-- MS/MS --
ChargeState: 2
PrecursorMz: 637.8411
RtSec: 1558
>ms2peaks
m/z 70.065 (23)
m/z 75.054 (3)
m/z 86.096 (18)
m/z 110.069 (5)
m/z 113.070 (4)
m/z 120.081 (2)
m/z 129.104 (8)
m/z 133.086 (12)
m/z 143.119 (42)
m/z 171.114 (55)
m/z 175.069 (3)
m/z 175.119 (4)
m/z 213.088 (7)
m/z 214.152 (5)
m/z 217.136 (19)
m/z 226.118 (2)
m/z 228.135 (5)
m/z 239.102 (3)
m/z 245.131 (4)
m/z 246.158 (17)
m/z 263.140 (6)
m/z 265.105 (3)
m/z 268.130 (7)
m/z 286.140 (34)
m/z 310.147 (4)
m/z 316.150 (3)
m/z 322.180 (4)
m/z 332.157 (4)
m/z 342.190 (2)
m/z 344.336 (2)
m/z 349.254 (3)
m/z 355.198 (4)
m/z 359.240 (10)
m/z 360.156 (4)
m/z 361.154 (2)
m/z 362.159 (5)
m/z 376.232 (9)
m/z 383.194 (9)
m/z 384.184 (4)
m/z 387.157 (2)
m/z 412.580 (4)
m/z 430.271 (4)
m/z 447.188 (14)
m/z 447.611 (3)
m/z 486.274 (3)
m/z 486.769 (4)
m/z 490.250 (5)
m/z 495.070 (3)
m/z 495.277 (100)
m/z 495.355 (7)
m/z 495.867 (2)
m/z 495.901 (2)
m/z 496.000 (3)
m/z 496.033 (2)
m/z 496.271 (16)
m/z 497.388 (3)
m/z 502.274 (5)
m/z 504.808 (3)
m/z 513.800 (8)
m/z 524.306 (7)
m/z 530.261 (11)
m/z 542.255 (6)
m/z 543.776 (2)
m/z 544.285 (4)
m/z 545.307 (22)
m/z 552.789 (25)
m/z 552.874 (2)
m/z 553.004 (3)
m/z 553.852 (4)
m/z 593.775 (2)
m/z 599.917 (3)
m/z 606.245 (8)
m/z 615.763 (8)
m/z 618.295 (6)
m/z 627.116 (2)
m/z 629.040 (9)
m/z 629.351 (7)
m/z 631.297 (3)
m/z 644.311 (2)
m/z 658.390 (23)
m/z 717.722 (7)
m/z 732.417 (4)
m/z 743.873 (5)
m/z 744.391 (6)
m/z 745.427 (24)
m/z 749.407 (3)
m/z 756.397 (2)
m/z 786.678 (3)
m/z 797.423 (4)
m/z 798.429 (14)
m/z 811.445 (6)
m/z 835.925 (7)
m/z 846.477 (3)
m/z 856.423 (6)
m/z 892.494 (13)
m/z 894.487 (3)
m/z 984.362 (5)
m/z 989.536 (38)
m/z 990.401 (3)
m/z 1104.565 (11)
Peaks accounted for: {"P immonium": 70.07, "L/I immonium": 86.10, "F immonium": 120.08, "a2": 143.12, "b2": 171.11, "y1": 175.12, "int(DP)": 213.09, "int(PF-CO)": 217.14, "int(PF)": 245.13, "y2": 246.16, "b3-H2O": 268.13, "b3": 286.14, "int(SLD)": 316.15, "a4": 355.20, "y3": 359.24, "int(DPF)": 360.16, "b4": 383.19, "y4": 430.27, "int(DPFS)": 447.19, "y9-H2O(2+)": 486.27, "y9-NH3(2+)": 486.77, "y9(2+)": 495.28, "b5": 530.26, "y10-H2O(2+)": 543.78, "y10-NH3(2+)": 544.29, "y5": 545.31, "y10(2+)": 552.79, "y6": 658.39, "y7": 745.43, "y8": 892.49, "y9": 989.54, "y10": 1104.57}
Peptide: GIDPFSLDALAR
Estimated probability: 99%
Modified residues: none
Chemical formula: C57H91N15O18
Theoretical neutral mass: 1273.6667 Da
Precursor mass error: +0.8 ppm
Matched intensity: 63%
Backbone bonds with an ion: 10 of 11
Organism: Equus caballus
Measured neutral mass: 1273.668 Da

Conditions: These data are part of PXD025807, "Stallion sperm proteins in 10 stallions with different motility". The sample was prepared from Equus caballus. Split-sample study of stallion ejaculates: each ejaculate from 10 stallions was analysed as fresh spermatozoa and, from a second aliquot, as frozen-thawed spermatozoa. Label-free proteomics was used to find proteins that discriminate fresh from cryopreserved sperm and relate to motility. Digestion enzyme: trypsin. The experiment used CID for fragmentation.